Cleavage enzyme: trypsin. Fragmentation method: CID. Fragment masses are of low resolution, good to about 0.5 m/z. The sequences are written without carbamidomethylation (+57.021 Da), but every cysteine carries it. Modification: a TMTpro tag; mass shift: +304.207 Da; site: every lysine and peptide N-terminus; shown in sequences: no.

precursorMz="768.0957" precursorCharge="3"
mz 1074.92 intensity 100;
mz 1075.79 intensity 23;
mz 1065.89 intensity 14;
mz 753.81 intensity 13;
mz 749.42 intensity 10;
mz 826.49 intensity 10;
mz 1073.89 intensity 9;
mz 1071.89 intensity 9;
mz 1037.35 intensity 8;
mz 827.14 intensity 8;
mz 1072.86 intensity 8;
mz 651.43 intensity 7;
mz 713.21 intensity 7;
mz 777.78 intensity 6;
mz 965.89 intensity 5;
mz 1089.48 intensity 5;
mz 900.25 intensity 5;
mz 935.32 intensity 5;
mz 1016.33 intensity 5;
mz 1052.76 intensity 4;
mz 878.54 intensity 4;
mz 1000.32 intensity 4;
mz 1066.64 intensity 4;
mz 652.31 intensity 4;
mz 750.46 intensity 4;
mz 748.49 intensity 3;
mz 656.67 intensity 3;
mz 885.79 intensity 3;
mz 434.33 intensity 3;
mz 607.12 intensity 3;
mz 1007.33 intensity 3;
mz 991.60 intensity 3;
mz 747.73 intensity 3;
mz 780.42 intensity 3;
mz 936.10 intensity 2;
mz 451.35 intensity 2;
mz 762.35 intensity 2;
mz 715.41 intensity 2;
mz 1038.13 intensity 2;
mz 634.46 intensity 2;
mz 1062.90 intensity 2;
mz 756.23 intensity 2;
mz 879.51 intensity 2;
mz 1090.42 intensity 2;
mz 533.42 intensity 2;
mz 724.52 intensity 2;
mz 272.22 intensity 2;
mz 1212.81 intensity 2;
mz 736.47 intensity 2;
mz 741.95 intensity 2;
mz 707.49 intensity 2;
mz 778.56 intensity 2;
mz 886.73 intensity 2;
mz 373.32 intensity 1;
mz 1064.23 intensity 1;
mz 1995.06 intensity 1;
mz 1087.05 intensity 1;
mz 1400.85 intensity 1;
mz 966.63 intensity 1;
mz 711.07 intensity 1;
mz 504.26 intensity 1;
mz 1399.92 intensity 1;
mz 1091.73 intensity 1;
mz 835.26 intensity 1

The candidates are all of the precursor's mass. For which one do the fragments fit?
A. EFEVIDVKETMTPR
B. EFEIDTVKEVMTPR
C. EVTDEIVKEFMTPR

C (EVTDEIVKEFMTPR). Per candidate, the matched b and y ions number 11 for A, 9 for B and 26 for C.

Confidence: secure
Assigned peaks:
mz,ion
373.32,y3
434.33,b1
533.42,b2
607.12,y7^2
634.46,b3
651.43,y5
652.31,y5 iso1
656.67,y8^2
713.21,y9^2
749.42,b4
750.46,b4 iso1
777.78,y10^2
780.42,y6
826.49,b9^2 or y11-NH3^2
878.54,b5
879.51,b5 iso1
885.79,y12^2
900.25,b10^2
935.32,y13^2
965.89,b11^2
991.60,b6
1007.33,b12-H2O^2
1016.33,b12^2
1212.81,y7